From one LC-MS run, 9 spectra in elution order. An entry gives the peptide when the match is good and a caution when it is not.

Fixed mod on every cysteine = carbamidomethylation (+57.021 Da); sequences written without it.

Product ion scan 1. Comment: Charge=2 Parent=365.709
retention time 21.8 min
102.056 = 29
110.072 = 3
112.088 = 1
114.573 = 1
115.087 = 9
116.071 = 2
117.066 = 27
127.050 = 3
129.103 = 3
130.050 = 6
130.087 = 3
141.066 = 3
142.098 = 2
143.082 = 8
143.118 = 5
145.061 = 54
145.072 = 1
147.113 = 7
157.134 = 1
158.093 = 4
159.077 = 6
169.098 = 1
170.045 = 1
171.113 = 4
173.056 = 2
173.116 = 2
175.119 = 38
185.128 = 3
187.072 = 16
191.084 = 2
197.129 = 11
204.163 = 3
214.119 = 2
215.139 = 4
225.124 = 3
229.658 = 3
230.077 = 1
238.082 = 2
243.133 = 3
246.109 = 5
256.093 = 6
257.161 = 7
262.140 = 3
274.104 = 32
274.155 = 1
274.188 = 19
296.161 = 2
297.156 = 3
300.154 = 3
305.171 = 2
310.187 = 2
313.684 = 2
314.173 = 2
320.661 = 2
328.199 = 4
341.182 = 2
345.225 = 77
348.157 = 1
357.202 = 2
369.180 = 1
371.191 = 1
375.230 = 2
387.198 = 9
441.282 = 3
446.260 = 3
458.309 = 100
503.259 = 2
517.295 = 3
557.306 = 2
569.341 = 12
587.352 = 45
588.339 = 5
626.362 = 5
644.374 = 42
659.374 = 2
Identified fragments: 147.113 = y1+ +K; 262.140 = y2+ +D; 375.230 = y3+ +L; 446.260 = y4+ +A; 517.295 = y5+ +A; 588.339 = y6+ +A; 659.374 = y7+ +A; 143.082 = b2+ +AA; 214.119 = b3+ +A; 129.103 = y1-H2O+; 130.087 = y1-NH3+; 115.087 = a2+
Candidate peptides:
1. AAAAALDK	0.90

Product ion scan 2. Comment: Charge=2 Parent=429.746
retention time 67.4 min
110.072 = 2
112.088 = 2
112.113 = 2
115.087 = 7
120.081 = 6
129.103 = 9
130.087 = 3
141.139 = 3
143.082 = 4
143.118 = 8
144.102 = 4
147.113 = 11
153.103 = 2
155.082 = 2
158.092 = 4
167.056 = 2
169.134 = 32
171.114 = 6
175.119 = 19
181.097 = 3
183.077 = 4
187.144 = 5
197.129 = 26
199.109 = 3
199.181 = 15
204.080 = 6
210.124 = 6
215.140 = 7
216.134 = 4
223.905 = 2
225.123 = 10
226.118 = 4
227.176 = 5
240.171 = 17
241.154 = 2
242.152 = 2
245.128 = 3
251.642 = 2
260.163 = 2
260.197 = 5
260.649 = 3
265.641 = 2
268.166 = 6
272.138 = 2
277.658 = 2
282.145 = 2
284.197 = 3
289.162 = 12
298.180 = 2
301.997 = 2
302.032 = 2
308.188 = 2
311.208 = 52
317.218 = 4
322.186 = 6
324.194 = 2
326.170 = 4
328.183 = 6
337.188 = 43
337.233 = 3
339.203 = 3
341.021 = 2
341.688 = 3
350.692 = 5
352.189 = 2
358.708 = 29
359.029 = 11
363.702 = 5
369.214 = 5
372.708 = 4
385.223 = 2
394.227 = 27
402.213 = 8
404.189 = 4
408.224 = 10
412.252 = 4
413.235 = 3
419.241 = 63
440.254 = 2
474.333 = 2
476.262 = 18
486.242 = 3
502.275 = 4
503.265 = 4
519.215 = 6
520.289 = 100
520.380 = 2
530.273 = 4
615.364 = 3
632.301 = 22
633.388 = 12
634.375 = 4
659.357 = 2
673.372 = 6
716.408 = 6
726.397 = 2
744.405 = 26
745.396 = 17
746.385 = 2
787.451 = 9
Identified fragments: 175.119 = y1+ +R; 322.186 = y2+ +F; 419.241 = y3+ +P; 520.289 = y4+ +T; 260.649 = y4++; 716.408 = y6+ +T(-h2o)I; 358.708 = y6++; 787.451 = y7+ +A; 394.227 = y7++; 143.082 = b2+ +AA; 226.118 = b3+ +T(-h2o); 339.203 = b4+ +I; 440.254 = b5+ +T; 158.092 = y1-NH3+; 402.213 = y3-NH3+; 502.275 = y4-H2O+; 503.265 = y4-NH3+; 251.642 = y4-H2O++; 615.364 = y5-H2O+; 308.188 = y5-H2O++; 385.223 = y7-H2O++; 115.087 = a2+; 311.208 = a4+; 268.166 = int. AT(-h2o)I; 369.214 = int. AT(-h2o)IT; 112.088 = Imm-R-NH3; 120.081 = Imm-F
Candidate peptides:
1. AAT(-h2o)ITPFR	0.75

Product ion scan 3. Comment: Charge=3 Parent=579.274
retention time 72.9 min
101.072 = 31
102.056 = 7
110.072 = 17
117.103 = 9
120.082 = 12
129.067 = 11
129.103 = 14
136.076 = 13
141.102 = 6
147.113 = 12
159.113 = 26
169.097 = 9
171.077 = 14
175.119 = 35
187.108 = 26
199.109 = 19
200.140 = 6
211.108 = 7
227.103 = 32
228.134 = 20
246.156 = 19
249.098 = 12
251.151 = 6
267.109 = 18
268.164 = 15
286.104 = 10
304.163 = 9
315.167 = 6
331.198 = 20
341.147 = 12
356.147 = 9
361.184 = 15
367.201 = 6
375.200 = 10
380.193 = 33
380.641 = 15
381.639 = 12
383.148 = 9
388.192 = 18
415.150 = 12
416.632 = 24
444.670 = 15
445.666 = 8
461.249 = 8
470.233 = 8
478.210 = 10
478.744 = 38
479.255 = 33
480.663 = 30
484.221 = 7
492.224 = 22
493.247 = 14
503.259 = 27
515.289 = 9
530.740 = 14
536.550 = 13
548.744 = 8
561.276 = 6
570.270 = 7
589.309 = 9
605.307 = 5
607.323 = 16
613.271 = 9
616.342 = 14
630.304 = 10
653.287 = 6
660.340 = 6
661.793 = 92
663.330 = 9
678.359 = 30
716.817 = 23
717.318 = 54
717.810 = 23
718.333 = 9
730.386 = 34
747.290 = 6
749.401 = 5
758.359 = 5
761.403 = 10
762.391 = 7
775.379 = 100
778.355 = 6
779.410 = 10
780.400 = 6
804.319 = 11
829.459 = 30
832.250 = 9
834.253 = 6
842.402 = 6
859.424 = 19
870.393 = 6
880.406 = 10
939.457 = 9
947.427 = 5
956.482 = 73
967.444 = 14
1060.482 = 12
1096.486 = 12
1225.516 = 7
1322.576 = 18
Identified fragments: 175.119 = y1+ +R; 493.247 = y3+ +W(kyn)Q; 630.304 = y4+ +H; 880.406 = y6+ +YS; 967.444 = y7+ +S; 484.221 = y7++; 1096.486 = y8+ +E; 548.744 = y8++; 1225.516 = y9+ +E; 613.271 = y9++; 1322.576 = y10+ +P; 661.793 = y10++; 187.108 = b2+ +VS; 717.318 = b12++; 653.287 = y10-NH3++; 716.817 = y11-H2O++; 169.097 = b2-H2O+; 268.164 = b3-H2O+; 159.113 = a2+; 315.167 = int. SVQ; 356.147 = int. PEE; 101.072 = Imm-Q; 102.056 = Imm-E; 110.072 = Imm-H; 136.076 = Imm-Y
Candidate peptides:
1. VSVQPEESYSHW(kyn)QR	0.90

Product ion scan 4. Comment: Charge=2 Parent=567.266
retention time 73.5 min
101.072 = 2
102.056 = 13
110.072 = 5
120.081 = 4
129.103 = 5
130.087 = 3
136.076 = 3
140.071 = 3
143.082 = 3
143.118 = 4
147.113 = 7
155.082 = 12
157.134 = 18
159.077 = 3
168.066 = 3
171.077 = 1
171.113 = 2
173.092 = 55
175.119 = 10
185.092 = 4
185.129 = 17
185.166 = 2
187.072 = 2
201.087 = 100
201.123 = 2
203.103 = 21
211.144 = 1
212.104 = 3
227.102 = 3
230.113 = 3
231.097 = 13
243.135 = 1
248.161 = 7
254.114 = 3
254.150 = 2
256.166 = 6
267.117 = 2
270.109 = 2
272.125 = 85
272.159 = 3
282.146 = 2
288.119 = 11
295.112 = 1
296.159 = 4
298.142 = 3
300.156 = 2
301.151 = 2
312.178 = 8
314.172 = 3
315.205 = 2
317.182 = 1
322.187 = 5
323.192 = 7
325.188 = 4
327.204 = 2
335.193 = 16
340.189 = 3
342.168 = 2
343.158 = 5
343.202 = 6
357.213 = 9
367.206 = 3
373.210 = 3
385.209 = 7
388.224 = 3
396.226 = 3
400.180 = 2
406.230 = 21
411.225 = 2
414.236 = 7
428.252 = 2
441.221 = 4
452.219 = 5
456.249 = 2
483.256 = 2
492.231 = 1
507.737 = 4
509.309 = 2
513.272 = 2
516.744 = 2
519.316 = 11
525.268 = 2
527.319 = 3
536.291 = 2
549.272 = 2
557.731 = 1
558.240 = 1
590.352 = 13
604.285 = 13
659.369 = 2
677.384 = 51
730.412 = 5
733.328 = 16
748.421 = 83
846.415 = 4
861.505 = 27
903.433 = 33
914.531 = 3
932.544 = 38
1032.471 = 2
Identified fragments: 175.119 = y1+ +R; 312.178 = y2+ +H; 441.221 = y3+ +E; 604.285 = y4+ +Y; 733.328 = y5+ +E; 846.415 = y6+ +L; 903.433 = y7+ +G; 452.219 = y7++; 1032.471 = y8+ +E; 516.744 = y8++; 231.097 = b2+ +TE; 288.119 = b3+ +G; 507.737 = y8-H2O++; 270.109 = b3-H2O+; 203.103 = a2+; 102.056 = Imm-E; 110.072 = Imm-H; 136.076 = Imm-Y
Candidate peptides:
1. TEGLEYEHR	0.99

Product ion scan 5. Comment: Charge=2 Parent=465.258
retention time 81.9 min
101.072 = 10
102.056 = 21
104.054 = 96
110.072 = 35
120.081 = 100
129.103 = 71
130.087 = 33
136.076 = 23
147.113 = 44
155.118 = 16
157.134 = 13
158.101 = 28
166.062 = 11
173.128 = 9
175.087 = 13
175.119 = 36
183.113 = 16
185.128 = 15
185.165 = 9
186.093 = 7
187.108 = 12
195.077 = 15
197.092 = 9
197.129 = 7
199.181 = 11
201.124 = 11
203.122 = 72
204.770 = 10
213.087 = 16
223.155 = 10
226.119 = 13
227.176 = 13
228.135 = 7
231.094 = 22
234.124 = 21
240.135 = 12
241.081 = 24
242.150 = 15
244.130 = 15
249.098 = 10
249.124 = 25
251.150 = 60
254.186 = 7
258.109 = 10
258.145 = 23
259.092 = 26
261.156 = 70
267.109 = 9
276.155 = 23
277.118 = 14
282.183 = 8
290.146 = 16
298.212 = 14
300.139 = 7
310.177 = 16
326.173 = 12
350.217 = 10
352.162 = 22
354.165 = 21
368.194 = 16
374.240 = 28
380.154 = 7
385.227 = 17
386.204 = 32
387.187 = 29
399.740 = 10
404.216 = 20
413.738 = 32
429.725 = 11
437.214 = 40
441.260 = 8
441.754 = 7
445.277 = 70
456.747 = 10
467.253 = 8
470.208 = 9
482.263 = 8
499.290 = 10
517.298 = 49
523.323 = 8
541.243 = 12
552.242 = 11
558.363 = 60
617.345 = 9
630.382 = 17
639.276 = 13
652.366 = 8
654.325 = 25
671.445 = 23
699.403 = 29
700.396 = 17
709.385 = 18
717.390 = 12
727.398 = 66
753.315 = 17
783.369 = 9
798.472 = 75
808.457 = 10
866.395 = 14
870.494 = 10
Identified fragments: 147.113 = y1+ +K; 276.155 = y2+ +E; 404.216 = y3+ +Q; 517.298 = y4+ +L; 630.382 = y5+ +L; 699.403 = y6+ +S(-h2o); 798.472 = y7+ +V; 399.740 = y7++; 300.139 = b3+ +MVS(-h2o); 129.103 = y1-H2O+; 130.087 = y1-NH3+; 258.145 = y2-H2O+; 386.204 = y3-H2O+; 387.187 = y3-NH3+; 499.290 = y4-H2O+; 203.122 = a2+; 456.747 = p-NH3++; 282.183 = int. VS(-h2o)L; 101.072 = Imm-Q; 102.056 = Imm-E; 104.054 = Imm-M
Candidate peptides:
1. MVS(-h2o)LLQEK	0.90

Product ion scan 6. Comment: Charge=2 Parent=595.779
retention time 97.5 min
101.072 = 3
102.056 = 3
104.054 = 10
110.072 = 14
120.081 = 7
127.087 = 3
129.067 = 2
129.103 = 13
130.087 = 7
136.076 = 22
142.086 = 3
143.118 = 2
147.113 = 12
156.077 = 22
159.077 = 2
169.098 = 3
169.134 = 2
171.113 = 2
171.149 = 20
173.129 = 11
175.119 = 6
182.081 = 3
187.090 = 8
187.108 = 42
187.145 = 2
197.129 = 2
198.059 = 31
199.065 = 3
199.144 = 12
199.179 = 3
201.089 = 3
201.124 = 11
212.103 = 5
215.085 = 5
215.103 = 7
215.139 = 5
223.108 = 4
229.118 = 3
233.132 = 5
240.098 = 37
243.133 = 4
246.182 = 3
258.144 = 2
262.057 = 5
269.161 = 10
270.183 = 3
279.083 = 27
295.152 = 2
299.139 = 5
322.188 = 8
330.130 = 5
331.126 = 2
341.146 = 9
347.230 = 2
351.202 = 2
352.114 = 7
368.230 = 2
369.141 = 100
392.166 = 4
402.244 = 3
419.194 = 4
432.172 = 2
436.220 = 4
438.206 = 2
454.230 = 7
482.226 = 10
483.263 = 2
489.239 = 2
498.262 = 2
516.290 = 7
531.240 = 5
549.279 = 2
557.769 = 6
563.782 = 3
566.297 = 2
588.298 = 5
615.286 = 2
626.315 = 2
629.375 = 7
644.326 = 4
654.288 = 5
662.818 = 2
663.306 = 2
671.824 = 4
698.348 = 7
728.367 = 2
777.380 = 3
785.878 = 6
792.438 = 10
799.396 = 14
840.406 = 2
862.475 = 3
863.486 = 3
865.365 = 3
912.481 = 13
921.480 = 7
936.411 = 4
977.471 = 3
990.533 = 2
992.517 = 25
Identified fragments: 156.077 = y1+ +H; 269.161 = y2+ +L; 368.230 = y3+ +V; 698.348 = y6+ +SQD; 799.396 = y7+ +T; 912.481 = y8+ +I; 279.083 = b2+ +MM(ox); 392.166 = b3+ +I; 215.085 = b2-CH4SO+; 563.782 = p-CH4SO++; 101.072 = Imm-Q; 104.054 = Imm-M; 110.072 = Imm-H
Candidate peptides:
1. MM(ox)ITSQDVLH	0.65
2. M(ox)MITSQDVLH	0.35
The site of the modification is ambiguous.

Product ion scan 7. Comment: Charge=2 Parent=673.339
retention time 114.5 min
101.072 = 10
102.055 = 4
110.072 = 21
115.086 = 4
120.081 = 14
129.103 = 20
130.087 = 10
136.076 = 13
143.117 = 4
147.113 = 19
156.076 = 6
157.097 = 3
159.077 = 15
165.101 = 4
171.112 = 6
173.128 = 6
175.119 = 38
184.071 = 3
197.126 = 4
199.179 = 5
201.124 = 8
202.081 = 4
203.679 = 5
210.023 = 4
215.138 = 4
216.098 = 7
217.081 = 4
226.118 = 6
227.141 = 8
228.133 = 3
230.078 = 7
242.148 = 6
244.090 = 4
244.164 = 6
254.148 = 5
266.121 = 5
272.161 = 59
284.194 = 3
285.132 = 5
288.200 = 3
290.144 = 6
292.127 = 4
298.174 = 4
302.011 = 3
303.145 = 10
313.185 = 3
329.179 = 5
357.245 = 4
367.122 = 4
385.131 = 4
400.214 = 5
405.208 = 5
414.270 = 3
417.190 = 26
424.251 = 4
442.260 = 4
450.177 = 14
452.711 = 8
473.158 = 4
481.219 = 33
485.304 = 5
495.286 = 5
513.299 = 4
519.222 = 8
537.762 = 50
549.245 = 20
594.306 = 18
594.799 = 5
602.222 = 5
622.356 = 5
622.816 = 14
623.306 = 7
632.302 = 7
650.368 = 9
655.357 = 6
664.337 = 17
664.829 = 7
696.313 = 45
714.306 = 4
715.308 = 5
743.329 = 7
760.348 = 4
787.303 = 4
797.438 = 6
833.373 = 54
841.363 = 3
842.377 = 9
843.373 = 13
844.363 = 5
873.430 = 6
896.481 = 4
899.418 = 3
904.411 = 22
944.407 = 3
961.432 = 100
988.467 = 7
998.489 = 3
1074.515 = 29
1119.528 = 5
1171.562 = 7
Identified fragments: 175.119 = y1+ +R; 290.144 = y2+ +D; 450.177 = y3+ +C; 549.245 = y4+ +V; 696.313 = y5+ +F; 833.373 = y6+ +H; 417.190 = y6++; 904.411 = y7+ +A; 452.711 = y7++; 961.432 = y8+ +G; 481.219 = y8++; 1074.515 = y9+ +L; 537.762 = y9++; 594.306 = y10++ +L; 622.816 = y11++ +G; 159.077 = b2+ +TG; 272.161 = b3+ +L; 513.299 = b6+ +LGA; 650.368 = b7+ +H; 797.438 = b8+ +F; 1171.562 = b11+ +VCD; 944.407 = y8-NH3+; 254.148 = b3-H2O+; 424.251 = b5-H2O+; 495.286 = b6-H2O+; 244.164 = a3+; 664.337 = p-H2O++; 664.829 = p-NH3++; 143.117 = int. GL-CO; 171.112 = int. GL; 242.148 = int. LGA; 285.132 = int. HF; 110.072 = Imm-H; 120.081 = Imm-F
Candidate peptides:
1. TGLLGAHFVCDR	0.99

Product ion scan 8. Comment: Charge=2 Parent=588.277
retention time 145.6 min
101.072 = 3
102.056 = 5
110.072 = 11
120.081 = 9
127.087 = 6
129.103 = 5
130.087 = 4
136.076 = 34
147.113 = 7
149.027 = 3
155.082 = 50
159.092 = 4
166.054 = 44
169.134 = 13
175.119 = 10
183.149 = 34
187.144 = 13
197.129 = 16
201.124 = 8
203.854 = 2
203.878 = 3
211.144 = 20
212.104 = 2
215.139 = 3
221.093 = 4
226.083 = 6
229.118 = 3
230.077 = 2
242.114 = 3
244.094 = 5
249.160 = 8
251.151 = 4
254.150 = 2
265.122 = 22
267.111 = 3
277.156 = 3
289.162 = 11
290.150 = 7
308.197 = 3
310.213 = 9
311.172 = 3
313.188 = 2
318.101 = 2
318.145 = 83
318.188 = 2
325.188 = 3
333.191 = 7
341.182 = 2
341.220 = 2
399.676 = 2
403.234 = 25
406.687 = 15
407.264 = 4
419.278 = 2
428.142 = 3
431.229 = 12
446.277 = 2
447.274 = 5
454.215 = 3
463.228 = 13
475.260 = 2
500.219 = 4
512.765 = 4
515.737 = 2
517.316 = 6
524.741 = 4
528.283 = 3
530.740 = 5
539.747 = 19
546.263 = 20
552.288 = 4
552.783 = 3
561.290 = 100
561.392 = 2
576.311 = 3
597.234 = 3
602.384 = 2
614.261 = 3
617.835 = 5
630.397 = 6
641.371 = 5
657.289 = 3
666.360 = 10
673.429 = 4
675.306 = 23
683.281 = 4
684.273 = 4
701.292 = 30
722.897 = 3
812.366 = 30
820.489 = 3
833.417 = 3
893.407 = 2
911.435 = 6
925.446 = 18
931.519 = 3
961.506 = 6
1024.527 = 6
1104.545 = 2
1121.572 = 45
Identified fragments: 166.054 = y1+ +M(ox); 265.122 = y2+ +V; 475.260 = y4+ +PL; 242.114 = b3+ +SPG; 341.182 = b4+ +V; 701.292 = b7+ +MDN; 911.435 = b9+ +PL; 102.056 = y1-CH4SO+; 201.124 = y2-CH4SO+; 454.215 = b5-H2O+; 683.281 = b7-H2O+; 684.273 = b7-NH3+; 313.188 = a4+
Candidate peptides:
1. SPGVMDNPLVM(ox)	0.70

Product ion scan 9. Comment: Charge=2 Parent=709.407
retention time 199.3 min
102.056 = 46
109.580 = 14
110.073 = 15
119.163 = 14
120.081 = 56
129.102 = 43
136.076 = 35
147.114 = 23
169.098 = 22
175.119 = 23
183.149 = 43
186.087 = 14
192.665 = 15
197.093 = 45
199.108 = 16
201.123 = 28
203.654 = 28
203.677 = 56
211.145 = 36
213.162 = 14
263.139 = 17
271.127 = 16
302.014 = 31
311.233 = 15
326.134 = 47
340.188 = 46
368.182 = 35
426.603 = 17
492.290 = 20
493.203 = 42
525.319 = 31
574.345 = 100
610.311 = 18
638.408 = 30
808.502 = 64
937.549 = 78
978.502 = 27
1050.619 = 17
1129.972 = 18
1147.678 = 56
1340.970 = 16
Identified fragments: 147.114 = y1+ +K; 525.319 = y5+; 638.408 = y6+ +L; 808.502 = y8+ +VA; 937.549 = y9+ +E; 1050.619 = y10+ +L; 1147.678 = y11+ +P; 574.345 = y11++; 271.127 = b2+ +(fo)-IE; 368.182 = b3+ +P; 610.311 = b5+ +LE; 129.102 = y1-H2O+; 201.123 = y2-NH3+; 340.188 = a3+; 183.149 = int. PL-CO; 211.145 = int. PL; 102.056 = Imm-E; 110.073 = Imm-H
Candidate peptides:
1. (fo)-IEPLEVALGHLAK	0.80

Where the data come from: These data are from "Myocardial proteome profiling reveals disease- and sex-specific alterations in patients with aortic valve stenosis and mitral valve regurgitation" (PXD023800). This sample is of Homo sapiens origin. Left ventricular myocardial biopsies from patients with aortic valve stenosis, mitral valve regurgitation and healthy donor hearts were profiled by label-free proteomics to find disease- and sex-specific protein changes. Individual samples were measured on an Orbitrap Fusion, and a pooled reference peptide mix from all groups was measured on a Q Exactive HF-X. Conditions of this sample: run type: pooled QC; method: Q Exactive HF-X, label-free data-dependent acquisition, unfractionated. Protein cleavage by trypsin. Fragmentation = HCD.